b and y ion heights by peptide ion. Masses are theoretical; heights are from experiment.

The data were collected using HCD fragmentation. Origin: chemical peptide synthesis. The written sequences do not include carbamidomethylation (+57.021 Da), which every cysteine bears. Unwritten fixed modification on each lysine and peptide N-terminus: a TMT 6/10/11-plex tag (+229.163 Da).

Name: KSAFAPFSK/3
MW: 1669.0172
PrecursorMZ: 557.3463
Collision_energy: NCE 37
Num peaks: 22
294.218 6 b1++
337.734 12 b2++
354.218 28 y4++
373.252 52 b3++
376.276 20 y1
389.737 4 y5++
446.786 100 b4++
463.308 54 y2
482.305 81 b5++
530.831 8 b6++
587.428 5 b1
604.366 13 b7++
610.376 38 y3
647.882 4 b8++
674.460 3 b2
707.429 93 y4
745.497 10 b3
778.466 21 y5
892.566 22 b4
925.534 6 y6
963.603 18 b5
1083.604 4 y8

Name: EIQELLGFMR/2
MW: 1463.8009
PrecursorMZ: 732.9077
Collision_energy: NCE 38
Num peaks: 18
175.119 89 y1
306.159 8 y2
359.213 100 b1
453.228 7 y3
472.297 39 b2
510.249 20 y4
600.355 32 b3
623.333 10 y5
729.398 98 b4
736.417 32 y6
842.482 58 b5
865.460 19 y7
955.566 22 b6
993.519 22 y8
1012.588 36 b7
1106.603 32 y9
1159.656 7 b8
1290.697 8 b9

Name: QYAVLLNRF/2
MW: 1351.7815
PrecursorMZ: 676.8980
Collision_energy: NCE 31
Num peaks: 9
358.229 67 b1
521.292 33 b2
592.329 33 b3
594.359 100 b8++
691.398 100 b4
804.482 100 b5
832.504 33 y7
917.566 33 b6
995.567 100 y8

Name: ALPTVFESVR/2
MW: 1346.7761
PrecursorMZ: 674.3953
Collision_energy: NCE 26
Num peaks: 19
175.119 38 y1
274.187 4 y2
301.207 61 b1
361.219 36 y3
414.291 100 b2
467.753 2 y8++
490.262 1 y4
524.295 2 y9++
612.392 7 b4
637.330 5 y5
711.460 31 b5
736.399 3 y6
837.446 3 y7
858.529 10 b6
934.499 83 y8
987.571 23 b7
1047.583 23 y9
1074.603 12 b8
1173.672 8 b9

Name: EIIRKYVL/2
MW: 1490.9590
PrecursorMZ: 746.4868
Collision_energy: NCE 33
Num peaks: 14
359.213 21 b1
454.300 4 y5++
472.297 7 b2
510.842 7 y6++
549.874 17 b5++
567.384 43 y7++
585.381 5 b3
631.405 55 b6++
680.939 100 b7++
741.482 7 b4
751.492 16 y4
907.593 9 y5
1020.677 6 y6
1133.761 12 y7

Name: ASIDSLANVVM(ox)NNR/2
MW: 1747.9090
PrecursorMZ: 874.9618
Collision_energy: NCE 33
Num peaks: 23
175.119 17 y1
289.162 6 y2
301.207 40 b1
388.239 33 b2
403.205 8 y3
501.323 18 b3
550.240 5 y4
616.350 100 b4
649.309 3 y5
703.382 20 b5
748.377 2 y6
816.466 22 b6
862.420 5 y7
887.504 23 b7
933.457 7 y8
1001.547 23 b8
1046.541 2 y9
1100.615 21 b9
1133.573 17 y10
1199.683 12 b10
1248.600 5 y11
1361.684 3 y12
1448.716 5 y13

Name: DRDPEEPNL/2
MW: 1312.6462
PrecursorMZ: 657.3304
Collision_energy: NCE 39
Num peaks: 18
132.102 5 y1
246.145 33 y2
343.198 64 y3
345.197 24 b1
357.193 8 b4++
421.714 66 b5++
472.240 91 y4
486.235 100 b6++
501.298 17 b2
534.762 50 b7++
591.783 39 b8++
601.283 35 y5
616.325 63 b3
698.336 8 y6
713.378 3 b4
842.421 22 b5
969.464 9 y8
971.463 35 b6

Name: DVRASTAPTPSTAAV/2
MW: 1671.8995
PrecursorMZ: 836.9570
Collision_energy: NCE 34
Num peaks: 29
118.086 11 y1
189.123 33 y2
260.160 4 y3
345.197 48 b1
361.208 5 y4
444.266 7 b2
448.240 6 y5
465.764 37 b7++
514.290 28 b8++
545.293 30 y6
564.814 84 b9++
600.367 6 b3
613.341 15 b10++
646.341 2 y7
656.857 80 b11++
707.380 100 b12++
742.899 83 b13++
743.393 47 y8
758.436 2 b5
778.418 43 b14++
859.484 7 b6
930.521 26 b7
1027.573 2 b8
1128.621 31 b9
1229.648 3 y13
1312.706 3 b11
1328.717 12 y14
1413.754 1 b12
1484.791 1 b13

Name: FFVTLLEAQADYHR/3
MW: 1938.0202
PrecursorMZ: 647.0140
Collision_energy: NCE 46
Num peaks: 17
175.119 56 y1
238.124 2 y3++
312.178 15 y2
377.239 60 b1
475.241 54 y3
524.307 100 b2
590.268 12 y4
623.375 74 b3
661.305 20 y5
724.423 90 b4
789.364 10 y6
837.507 28 b5
860.401 18 y7
950.591 5 b6
989.444 10 y8
1079.634 1 b7
1102.528 3 y9

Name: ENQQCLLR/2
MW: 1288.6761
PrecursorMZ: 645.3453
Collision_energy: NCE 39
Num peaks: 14
175.119 100 y1
288.203 11 y2
359.213 30 b1
401.287 8 y3
473.256 22 b2
561.318 8 y4
601.314 29 b3
689.376 6 y5
729.373 33 b4
817.435 7 y6
889.404 31 b5
931.478 20 y7
1002.488 16 b6
1115.572 10 b7

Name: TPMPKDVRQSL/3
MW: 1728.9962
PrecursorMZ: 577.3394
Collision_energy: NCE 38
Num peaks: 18
132.102 4 y1
219.134 4 y2
331.218 31 b1
347.193 1 y3
428.271 1 b2
503.294 3 y4
507.315 7 b5++
559.311 9 b3
564.828 100 b6++
586.353 12 y8++
602.362 72 y5
614.362 6 b7++
651.874 3 y9++
692.413 3 b8++
700.400 36 y10++
717.389 2 y6
756.442 1 b9++
1171.700 3 y8

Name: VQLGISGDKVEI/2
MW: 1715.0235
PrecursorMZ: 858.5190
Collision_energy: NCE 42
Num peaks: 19
329.239 93 b1
457.297 100 b2
570.381 24 b3
627.403 46 b4
678.916 12 b9++
717.471 31 y4
728.450 3 b10++
740.487 16 b5
792.972 4 b11++
827.519 6 b6
832.498 3 y5
884.540 2 b7
889.519 7 y6
976.551 12 y7
999.567 20 b8
1089.635 2 y8
1146.657 9 y9
1259.741 4 y10
1387.799 2 y11